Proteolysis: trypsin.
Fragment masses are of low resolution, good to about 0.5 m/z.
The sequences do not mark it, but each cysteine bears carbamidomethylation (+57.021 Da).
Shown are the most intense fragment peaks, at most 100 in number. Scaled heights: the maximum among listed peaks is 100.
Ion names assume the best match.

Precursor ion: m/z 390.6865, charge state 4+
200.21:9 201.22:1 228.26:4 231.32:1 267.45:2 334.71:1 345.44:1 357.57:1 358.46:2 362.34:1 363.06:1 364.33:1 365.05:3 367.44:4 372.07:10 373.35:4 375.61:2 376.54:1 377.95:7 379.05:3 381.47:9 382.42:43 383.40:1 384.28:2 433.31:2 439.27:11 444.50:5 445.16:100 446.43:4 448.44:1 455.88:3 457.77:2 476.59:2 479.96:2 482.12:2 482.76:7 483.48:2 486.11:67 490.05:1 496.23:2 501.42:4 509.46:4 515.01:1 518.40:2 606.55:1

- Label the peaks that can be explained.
  446.43 = y8^2+, 445.16 = y12^3+, 228.26 = b2 +NI, 486.11 = b9^2+, 200.21 = a2, 439.27 = y12-18^3+ or y12-17^3+

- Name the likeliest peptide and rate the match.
  NICHGSDSVESAKR [90%]

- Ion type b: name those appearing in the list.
  b2 and b9.